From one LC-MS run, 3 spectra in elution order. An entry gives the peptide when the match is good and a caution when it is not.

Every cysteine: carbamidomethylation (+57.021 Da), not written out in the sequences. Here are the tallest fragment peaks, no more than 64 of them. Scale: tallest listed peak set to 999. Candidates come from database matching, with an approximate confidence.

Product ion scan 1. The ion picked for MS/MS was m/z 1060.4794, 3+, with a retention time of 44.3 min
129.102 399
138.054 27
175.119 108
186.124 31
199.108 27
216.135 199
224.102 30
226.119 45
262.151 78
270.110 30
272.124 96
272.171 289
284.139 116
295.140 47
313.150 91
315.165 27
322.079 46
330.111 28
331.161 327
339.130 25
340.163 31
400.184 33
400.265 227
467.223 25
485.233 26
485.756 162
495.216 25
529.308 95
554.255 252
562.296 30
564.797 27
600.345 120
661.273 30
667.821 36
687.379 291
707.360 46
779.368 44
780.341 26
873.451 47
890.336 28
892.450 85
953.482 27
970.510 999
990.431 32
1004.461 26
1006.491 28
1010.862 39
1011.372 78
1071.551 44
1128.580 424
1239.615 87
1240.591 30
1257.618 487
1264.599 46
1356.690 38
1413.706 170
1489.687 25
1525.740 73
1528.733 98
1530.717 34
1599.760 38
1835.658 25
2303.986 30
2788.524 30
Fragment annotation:
y8	970.510
y11	1257.618
y10	1128.580
b3	331.161
y6	687.379
y2	272.171
b6-H3PO4	554.255
y3	400.265
b2	216.135
y13	1413.706
y8(2+)	485.756
y5	600.345
internal PW	284.139
y1	175.119
y14	1528.733
internal DGV	272.124
y4	529.308
b3-H2O	313.150
y11-H2O	1239.615
b9-H3PO4	892.450
y7	873.451
internal PGS(+79.97)	322.079
y13(2+)	707.360
internal PQ	226.119
b8-H3PO4	779.368
y9	1071.551
y12	1356.690
y15	1599.760
b13-H3PO4(2+)	667.821
b9	990.431
internal DPG	270.110
y11-NH3	1240.591
b10-H3PO4	1006.491
y8-NH3	953.482
y10(2+)	564.797
b2-NH3	199.108
b5	485.233
b5-H2O	467.223
Ranked matches:
1) SKDPGS(+79.97)PQLNQEAM(+15.99)ADGVEGTPWSAEKPR as its M+1 isotope 99%

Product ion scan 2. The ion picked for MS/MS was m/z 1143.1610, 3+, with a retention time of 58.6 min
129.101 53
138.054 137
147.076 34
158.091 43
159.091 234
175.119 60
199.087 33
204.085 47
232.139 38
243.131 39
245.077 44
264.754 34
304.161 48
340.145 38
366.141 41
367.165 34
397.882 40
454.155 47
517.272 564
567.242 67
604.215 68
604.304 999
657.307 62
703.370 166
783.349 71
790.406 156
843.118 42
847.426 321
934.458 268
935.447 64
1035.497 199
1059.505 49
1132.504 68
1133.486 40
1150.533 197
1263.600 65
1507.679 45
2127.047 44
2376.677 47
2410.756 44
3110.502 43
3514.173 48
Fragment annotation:
y6	604.304
y5	517.272
y9	847.426
y10	934.458
imm(W)	159.091
y11	1035.497
y12	1150.533
y7	703.370
y8	790.406
y13	1263.600
y1	175.119
y15	1507.679
internal DE	245.077
y1-NH3	158.091
internal EL	243.131
y2	232.139
Ranked matches:
1) LLDM(+15.99)S(+79.97)SSQQDLSSWSSADELDTSGSVSPTSGR as its M+1 isotope 15%
2) LLDM(+15.99)SSSQQDLSSWS(+79.97)SADELDTSGSVSPTSGR as its M+1 isotope 15%
3) LLDM(+15.99)SS(+79.97)SQQDLSSWSSADELDTSGSVSPTSGR as its M+1 isotope 15%
4) LLDM(+15.99)SSS(+79.97)QQDLSSWSSADELDTSGSVSPTSGR as its M+1 isotope 15%

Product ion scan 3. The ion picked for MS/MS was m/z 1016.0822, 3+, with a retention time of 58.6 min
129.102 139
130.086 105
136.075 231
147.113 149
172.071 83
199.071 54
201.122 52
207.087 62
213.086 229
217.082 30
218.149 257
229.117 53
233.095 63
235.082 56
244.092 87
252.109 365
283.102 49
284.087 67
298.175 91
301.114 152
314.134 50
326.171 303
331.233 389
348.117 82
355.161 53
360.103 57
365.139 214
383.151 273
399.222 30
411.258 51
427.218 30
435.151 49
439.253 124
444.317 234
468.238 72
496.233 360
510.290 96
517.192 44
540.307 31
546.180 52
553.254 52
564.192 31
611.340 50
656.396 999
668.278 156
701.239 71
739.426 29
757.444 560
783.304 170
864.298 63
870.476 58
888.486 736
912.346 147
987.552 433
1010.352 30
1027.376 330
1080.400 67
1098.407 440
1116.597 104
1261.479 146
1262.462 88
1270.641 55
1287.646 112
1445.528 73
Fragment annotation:
y6	656.396
y8	888.486
y7	757.444
b10	1098.407
y9	987.552
y3	331.233
b2	252.109
b4	496.233
b9	1027.376
internal PDI	326.171
b3	383.151
y2	218.149
y4	444.317
imm(Y)	136.075
internal PD	213.086
b3-H2O	365.139
b7	783.304
b6	668.278
internal EGN	301.114
y1	147.113
b8	912.346
b11	1261.479
y1-H2O	129.102
internal PDIL	439.253
y1-NH3	130.086
y10	1116.597
internal PDILA	510.290
internal NE	244.092
internal GN	172.071
b13-H2O	1445.528
a4	468.238
b10-H2O	1080.400
internal MT	233.095
y8-H2O	870.476
internal DDE	360.103
b2-NH3	235.082
y12-NH3	1270.641
internal EV	229.117
b5	553.254
y2-NH3	201.122
internal TPD	314.134
internal EGN-H2O	283.102
internal TPDI	427.218
b9-NH3	1010.352
Ranked matches:
1) HNMIGDDEDAYSDS(+79.97)EGNEVMTPDILAK 55%
2) HNMIGDDEDAYS(+79.97)DSEGNEVMTPDILAK 45%

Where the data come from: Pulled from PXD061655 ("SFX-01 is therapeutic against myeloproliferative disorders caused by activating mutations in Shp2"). Organism: Mus musculus. The sample: material: CD11b+ myeloid bone marrow cells; genotype: Ptpn11 D61G heterozygous; time: 2 h; medium: serum-free medium; extract: TiO2-enriched phosphopeptides. Digestion: trypsin. MS/MS acquired on Q Exactive.